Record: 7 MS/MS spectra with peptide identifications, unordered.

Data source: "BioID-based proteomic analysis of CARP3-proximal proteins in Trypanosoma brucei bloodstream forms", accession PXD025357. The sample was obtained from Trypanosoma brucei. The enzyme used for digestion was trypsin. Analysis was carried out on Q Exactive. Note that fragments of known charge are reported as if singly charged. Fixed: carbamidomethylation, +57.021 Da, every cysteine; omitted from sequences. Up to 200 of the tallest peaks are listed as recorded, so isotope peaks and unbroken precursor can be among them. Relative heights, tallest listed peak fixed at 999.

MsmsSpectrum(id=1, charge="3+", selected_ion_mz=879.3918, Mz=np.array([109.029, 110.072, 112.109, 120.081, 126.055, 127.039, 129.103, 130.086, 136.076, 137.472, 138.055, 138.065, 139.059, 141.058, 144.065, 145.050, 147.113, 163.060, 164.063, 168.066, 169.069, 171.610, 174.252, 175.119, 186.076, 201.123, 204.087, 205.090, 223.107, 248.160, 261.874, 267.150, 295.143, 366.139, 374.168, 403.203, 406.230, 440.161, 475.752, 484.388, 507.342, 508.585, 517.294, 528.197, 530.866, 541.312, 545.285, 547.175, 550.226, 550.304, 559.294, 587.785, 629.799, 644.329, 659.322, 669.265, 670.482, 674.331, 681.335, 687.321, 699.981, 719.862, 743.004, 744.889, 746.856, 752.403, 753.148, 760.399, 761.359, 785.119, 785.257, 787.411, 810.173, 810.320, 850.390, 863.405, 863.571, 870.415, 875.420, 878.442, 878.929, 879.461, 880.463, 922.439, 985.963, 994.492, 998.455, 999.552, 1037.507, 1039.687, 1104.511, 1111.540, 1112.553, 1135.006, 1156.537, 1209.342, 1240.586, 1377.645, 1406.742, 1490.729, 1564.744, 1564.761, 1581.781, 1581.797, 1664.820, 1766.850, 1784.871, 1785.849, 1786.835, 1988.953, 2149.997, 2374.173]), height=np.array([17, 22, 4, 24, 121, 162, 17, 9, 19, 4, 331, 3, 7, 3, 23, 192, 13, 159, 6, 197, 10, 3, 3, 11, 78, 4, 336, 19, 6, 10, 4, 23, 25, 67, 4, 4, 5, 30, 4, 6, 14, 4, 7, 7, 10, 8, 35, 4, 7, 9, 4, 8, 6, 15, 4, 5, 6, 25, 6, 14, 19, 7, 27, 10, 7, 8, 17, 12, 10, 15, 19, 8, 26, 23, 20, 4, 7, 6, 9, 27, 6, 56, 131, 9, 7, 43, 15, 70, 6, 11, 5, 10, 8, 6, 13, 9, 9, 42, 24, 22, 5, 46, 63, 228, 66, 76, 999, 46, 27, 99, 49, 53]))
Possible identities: {"FFLHELN[Glycan:HexNAc2Hex4]STSSATK": "strong"}
Labelled peaks: y1 +K = 147.113 | y2 +T = 248.160 | y12^2 = 644.329 | b2 +FF = 295.143 | b4 +LH = 545.285 | b5 +E = 674.331 | y1-18 = 129.103 | a2 = 267.150 | a4 = 517.294 | oxonium HexNAc fragment = 138.055 | oxonium HexNAc fragment = 144.065 | oxonium HexNAc-2H2O = 168.066 | oxonium HexNAc-H2O = 186.076 | oxonium HexNAc = 204.087 | oxonium HexHexNAc = 366.139 | Y0 = 1581.797 | Y1 = 1784.871 | Y3 = 2149.997 | immonium H = 110.072 | immonium F = 120.081 | oxonium HexNAc fragment isotope = 139.059 | oxonium HexNAc-2H2O isotope = 169.069 | oxonium HexNAc isotope = 205.090

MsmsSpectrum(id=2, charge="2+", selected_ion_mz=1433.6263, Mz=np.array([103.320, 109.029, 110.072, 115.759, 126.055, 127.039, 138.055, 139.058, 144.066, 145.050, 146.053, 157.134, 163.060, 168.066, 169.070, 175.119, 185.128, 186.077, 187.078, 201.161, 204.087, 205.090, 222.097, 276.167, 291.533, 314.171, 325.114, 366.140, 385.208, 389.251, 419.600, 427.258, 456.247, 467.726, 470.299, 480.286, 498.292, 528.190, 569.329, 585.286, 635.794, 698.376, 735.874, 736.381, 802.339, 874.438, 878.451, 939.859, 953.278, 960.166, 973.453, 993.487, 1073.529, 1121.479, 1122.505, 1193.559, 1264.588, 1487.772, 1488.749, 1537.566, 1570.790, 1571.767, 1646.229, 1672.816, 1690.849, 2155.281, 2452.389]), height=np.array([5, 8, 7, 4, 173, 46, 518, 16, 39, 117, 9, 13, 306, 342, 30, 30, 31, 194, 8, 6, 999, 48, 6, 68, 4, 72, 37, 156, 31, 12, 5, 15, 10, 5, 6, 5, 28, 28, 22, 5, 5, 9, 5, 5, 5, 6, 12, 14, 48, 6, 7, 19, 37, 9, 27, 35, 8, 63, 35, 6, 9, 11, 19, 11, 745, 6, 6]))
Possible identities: {"LAELAAEDTAN[Glycan:HexNAc2Hex6]ITR": "strong"}
Labelled peaks: y1 +R = 175.119 | y2 +T = 276.167 | y3 +I = 389.251 | b2 +LA = 185.128 | b3 +E = 314.171 | b4 +L = 427.258 | b5 +A = 498.292 | b6 +A = 569.329 | a2 = 157.134 | a5 = 470.299 | oxonium HexNAc fragment = 138.055 | oxonium HexNAc fragment = 144.066 | oxonium HexNAc-2H2O = 168.066 | oxonium HexNAc-H2O = 186.077 | oxonium HexNAc = 204.087 | oxonium HexHexNAc = 366.140 | oxonium Hex2HexNAc = 528.190 | Y0 = 1487.772 | Y1 = 1690.849 | internal AELA = 385.208 | oxonium HexNAc fragment isotope = 139.058 | oxonium HexNAc-2H2O isotope = 169.070 | oxonium HexNAc-H2O isotope = 187.078 | oxonium HexNAc isotope = 205.090

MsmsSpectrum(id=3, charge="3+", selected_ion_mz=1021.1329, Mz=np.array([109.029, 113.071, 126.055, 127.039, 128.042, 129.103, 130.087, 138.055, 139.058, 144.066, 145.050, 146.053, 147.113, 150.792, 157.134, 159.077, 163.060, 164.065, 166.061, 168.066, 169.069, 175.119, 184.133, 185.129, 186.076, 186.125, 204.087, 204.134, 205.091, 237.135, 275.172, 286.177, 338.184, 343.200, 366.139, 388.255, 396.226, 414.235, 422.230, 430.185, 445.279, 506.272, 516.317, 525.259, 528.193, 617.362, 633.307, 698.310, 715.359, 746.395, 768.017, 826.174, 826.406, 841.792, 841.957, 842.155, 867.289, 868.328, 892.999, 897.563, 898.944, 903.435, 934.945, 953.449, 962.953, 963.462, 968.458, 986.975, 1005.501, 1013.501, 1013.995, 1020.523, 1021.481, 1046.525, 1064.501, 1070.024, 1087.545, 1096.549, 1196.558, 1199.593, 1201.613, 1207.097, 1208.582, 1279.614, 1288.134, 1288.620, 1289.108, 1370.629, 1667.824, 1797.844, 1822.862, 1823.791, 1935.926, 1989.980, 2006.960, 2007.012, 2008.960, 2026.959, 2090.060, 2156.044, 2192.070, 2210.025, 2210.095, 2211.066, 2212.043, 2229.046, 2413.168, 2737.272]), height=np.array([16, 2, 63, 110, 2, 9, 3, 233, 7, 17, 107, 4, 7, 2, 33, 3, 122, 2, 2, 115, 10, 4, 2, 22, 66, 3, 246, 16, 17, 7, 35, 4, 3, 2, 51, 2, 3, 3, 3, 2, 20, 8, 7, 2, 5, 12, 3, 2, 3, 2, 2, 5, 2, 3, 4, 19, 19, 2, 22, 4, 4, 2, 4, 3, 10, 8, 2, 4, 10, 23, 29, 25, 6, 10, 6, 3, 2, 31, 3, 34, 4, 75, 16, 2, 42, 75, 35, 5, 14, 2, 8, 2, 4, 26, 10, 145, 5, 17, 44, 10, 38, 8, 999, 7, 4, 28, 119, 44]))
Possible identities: {"ALTGAETAEFRN[Glycan:HexNAc2Hex4]ETAGIAGK": "strong"}
Labelled peaks: y2 +GK = 204.134 | y3 +A = 275.172 | y5 +GI = 445.279 | y7 +TA = 617.362 | b2 +AL = 185.129 | y1-18 = 129.103 | y2-18 = 186.125 | a2 = 157.134 | oxonium HexNAc fragment = 138.055 | oxonium HexNAc fragment = 144.066 | oxonium HexNAc-2H2O = 168.066 | oxonium HexNAc-H2O = 186.076 | oxonium HexNAc = 204.087 | oxonium HexHexNAc = 366.139 | Y2^2 = 1207.097 | Y0 = 2007.012 | Y1 = 2210.095 | Y2 = 2413.168 | Y4 = 2737.272 | internal TG = 159.077 | internal LTGA = 343.200 | oxonium HexNAc fragment isotope = 139.058 | oxonium HexNAc-2H2O isotope = 169.069 | oxonium HexNAc isotope = 205.091

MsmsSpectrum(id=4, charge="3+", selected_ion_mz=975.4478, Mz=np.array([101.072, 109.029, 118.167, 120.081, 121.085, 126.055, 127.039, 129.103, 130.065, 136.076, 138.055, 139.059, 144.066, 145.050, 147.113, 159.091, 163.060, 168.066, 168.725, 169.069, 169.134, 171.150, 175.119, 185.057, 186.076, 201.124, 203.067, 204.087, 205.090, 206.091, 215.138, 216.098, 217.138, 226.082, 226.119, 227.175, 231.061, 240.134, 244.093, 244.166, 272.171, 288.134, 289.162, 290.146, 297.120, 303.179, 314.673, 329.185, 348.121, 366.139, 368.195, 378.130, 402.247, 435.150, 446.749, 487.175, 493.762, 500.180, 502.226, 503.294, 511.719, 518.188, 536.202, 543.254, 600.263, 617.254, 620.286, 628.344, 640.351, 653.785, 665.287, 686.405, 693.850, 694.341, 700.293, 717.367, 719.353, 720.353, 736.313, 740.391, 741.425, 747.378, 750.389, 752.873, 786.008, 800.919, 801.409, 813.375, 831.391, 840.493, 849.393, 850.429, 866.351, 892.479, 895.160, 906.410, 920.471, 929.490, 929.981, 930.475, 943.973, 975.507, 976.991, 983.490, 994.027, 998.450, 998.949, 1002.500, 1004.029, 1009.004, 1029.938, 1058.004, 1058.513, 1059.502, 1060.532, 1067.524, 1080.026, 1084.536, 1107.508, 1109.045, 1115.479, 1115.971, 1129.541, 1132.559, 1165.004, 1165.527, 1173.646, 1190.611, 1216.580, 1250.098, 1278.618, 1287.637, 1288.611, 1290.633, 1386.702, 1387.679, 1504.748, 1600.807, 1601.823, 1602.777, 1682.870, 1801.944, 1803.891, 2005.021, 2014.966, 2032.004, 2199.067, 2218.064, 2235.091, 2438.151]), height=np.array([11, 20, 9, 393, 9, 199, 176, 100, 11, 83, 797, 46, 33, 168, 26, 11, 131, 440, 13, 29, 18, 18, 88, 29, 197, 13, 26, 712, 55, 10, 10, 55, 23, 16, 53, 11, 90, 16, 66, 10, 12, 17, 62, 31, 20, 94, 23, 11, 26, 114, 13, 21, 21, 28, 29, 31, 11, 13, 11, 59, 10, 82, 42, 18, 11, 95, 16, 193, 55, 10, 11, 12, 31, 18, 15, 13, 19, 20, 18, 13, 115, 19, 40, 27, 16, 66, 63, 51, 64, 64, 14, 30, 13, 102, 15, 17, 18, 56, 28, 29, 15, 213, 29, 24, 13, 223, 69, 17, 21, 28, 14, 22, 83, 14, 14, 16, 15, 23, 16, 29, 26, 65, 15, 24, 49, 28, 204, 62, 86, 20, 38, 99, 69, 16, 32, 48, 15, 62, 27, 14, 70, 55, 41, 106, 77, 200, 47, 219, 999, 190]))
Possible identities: {"DDFGTVTLVASATN[Glycan:HexNAc2Hex3]HTLGGR": "strong"}
Labelled peaks: y1 +R = 175.119 | y3 +GG = 289.162 | y4 +L = 402.247 | y5 +T = 503.294 | y6 +H = 640.351 | y11 = 1084.536 | y18 = 1801.944 | b2 +DD = 231.061 | b3 +F = 378.130 | b4 +G = 435.150 | b5 +T = 536.202 | b7 +VT = 736.313 | b13 = 1278.618 | y18-18^2 = 892.479 | b5-18 = 518.188 | b6-18 = 617.254 | b8-18 = 831.391 | a2 = 203.067 | oxonium HexNAc fragment = 138.055 | oxonium HexNAc fragment = 144.066 | oxonium HexNAc-2H2O = 168.066 | oxonium HexNAc-H2O = 186.076 | oxonium HexNAc = 204.087 | oxonium HexHexNAc = 366.139 | Y0 = 2032.004 | Y1 = 2235.091 | Y2 = 2438.151 | internal TV = 201.124 | internal TL = 215.138 | internal TN = 216.098 | immonium F = 120.081 | immonium F isotope = 121.085 | oxonium HexNAc fragment isotope = 139.059 | oxonium HexNAc-2H2O isotope = 169.069 | oxonium HexNAc isotope = 205.090 | oxonium HexNAc 2nd isotope = 206.091

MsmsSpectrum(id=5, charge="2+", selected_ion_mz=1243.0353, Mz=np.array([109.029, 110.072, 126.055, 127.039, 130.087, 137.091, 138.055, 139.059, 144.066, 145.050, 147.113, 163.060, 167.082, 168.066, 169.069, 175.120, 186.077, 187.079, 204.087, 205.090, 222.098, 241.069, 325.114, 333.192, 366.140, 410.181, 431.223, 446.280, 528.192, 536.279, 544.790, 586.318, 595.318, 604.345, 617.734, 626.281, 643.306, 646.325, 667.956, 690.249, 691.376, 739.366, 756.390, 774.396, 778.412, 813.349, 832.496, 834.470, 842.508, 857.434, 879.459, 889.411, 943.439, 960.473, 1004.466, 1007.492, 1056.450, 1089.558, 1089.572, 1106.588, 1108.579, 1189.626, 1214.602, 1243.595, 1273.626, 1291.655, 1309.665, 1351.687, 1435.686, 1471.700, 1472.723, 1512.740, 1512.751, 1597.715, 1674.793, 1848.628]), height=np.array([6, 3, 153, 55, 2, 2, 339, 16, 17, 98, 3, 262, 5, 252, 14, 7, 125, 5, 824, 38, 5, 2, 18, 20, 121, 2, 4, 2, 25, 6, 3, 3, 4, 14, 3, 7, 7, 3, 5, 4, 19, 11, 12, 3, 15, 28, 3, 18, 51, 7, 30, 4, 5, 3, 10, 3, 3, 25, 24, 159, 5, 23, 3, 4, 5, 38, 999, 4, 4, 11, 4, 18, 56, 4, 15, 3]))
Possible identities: {"IN[Glycan:HexNAc2Hex6]TSSGTIWK": "strong"}
Labelled peaks: y2 +WK = 333.192 | y5 +GTI = 604.345 | y6 +S = 691.376 | y7 +S = 778.412 | y8 +T = 879.459 | b8-18 = 756.390 | oxonium HexNAc fragment = 138.055 | oxonium HexNAc fragment = 144.066 | oxonium HexNAc-2H2O = 168.066 | oxonium HexNAc-H2O = 186.077 | oxonium HexNAc = 204.087 | oxonium HexHexNAc = 366.140 | oxonium Hex2HexNAc = 528.192 | Y0 = 1106.588 | Y1 = 1309.665 | Y2 = 1512.740 | Y3 = 1674.793 | oxonium HexNAc fragment isotope = 139.059 | oxonium HexNAc-2H2O isotope = 169.069 | oxonium HexNAc-H2O isotope = 187.079 | oxonium HexNAc isotope = 205.090

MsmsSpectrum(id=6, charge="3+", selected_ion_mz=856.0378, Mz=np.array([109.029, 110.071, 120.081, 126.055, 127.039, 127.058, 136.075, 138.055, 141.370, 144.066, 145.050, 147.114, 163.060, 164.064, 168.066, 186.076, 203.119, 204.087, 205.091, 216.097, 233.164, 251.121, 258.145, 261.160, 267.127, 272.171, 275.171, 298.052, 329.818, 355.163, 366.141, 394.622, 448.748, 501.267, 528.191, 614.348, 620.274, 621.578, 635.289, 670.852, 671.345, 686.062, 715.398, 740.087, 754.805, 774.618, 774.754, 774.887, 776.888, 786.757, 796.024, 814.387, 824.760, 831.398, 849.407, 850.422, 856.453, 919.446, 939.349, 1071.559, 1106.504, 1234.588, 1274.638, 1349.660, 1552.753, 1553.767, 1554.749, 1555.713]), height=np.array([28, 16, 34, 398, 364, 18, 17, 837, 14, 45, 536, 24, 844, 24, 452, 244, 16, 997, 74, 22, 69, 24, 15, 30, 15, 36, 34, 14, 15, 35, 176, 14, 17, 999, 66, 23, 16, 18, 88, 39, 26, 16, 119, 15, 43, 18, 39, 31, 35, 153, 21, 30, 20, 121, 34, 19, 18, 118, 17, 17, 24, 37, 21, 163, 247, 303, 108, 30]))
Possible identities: {"FMEN[Glycan:HexNAc2Hex5]ITIPEQK": "strong"}
Labelled peaks: y1 +K = 147.114 | y2 +Q = 275.171 | y4 +PE = 501.267 | y5 +I = 614.348 | y6 +T = 715.398 | y9 +ENI = 1071.559 | b5 = 635.289 | b7 +TI = 849.407 | y2-17 = 258.145 | b7-18 = 831.398 | a2 = 251.121 | oxonium HexNAc fragment = 138.055 | oxonium HexNAc fragment = 144.066 | oxonium HexNAc-2H2O = 168.066 | oxonium HexNAc-H2O = 186.076 | oxonium HexNAc = 204.087 | oxonium HexHexNAc = 366.141 | oxonium Hex2HexNAc = 528.191 | Y1^2 = 776.888 | Y0 = 1349.660 | Y1 = 1552.753 | internal PEQ = 355.163 | immonium F = 120.081 | oxonium HexNAc isotope = 205.091 | Y1 isotope = 1553.767

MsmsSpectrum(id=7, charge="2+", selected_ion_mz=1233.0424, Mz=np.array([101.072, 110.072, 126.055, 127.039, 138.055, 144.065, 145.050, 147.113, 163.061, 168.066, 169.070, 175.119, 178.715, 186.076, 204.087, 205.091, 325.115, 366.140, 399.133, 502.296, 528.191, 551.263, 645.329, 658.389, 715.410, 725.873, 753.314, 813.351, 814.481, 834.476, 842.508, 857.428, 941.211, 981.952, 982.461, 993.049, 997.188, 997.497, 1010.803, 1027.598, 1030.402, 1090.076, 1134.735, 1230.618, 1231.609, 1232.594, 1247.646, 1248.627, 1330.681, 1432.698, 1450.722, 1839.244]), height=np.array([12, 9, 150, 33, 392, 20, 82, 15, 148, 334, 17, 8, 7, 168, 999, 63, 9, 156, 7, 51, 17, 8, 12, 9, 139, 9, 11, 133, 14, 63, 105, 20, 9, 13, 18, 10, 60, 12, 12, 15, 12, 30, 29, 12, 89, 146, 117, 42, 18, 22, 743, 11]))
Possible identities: {"SN[Glycan:HexNAc2Hex5]MTVGGVNLQK via the M+1 peak": "strong"}
Labelled peaks: y1 +K = 147.113 | y4 +NLQ = 502.296 | y7 +GGV = 715.410 | y8 +V = 814.481 | oxonium HexNAc fragment = 138.055 | oxonium HexNAc fragment = 144.065 | oxonium HexNAc-2H2O = 168.066 | oxonium HexNAc-H2O = 186.076 | oxonium HexNAc = 204.087 | oxonium HexHexNAc = 366.140 | oxonium Hex2HexNAc = 528.191 | Y0 = 1247.646 | Y1 = 1450.722 | immonium Q = 101.072 | oxonium HexNAc-2H2O isotope = 169.070 | oxonium HexNAc isotope = 205.091